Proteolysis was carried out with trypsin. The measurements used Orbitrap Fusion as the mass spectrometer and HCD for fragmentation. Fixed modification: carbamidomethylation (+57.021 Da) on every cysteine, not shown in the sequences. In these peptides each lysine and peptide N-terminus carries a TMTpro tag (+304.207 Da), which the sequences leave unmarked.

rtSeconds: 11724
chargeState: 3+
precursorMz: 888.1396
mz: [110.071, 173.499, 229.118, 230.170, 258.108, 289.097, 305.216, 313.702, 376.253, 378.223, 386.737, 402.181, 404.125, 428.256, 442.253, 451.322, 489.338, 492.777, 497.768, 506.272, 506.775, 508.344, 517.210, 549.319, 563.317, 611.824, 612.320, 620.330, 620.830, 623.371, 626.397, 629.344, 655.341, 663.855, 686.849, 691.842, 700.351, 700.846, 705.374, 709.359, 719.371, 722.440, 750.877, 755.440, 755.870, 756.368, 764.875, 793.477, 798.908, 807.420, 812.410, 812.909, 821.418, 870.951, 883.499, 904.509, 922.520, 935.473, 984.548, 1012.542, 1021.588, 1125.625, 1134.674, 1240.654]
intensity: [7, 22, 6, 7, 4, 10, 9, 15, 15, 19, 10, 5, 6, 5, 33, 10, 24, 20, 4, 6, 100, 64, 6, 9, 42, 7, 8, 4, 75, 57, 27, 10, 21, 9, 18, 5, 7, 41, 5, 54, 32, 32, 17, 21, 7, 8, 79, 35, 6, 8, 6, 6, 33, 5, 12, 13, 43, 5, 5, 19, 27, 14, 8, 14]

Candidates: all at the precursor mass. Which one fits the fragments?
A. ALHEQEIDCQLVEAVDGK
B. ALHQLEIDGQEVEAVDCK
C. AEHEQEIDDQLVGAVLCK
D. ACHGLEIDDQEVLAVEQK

Choose A, ALHEQEIDCQLVEAVDGK.

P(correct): 99%
Interpreted peaks:
mz,ion
110.071,imm. H
229.118,internal ID
258.108,internal EQ
289.097,internal CQ
305.216,whole tag
313.702,b(3)^2
376.253,b(1)
378.223,b(4)^2
402.181,internal CQL
404.125,internal DCQ
442.253,b(5)^2
451.322,y(1)
489.338,b(2)
497.768,b(6)-H2O^2
506.775,b(6)^2
508.344,y(2)
517.210,internal IDCQ
563.317,b(7)^2
611.824,b(8)-H2O^2
612.320,b(8)-NH3^2
620.830,b(8)^2
623.371,y(3)
626.397,b(3)
691.842,b(9)-H2O^2
700.846,b(9)^2
722.440,y(4)
755.440,b(4)
755.870,b(10)-H2O^2
756.368,b(10)-NH3^2
764.875,b(10)^2
793.477,y(5)
812.410,b(11)-H2O^2
812.909,b(11)-NH3^2
821.418,b(11)^2
870.951,b(12)^2
883.499,b(5)
904.509,y(6)-H2O
922.520,y(6)
935.473,b(13)^2
984.548,a(6)
1012.542,b(6)
1021.588,y(7)
1125.625,b(7)
1134.674,y(8)
1240.654,b(8)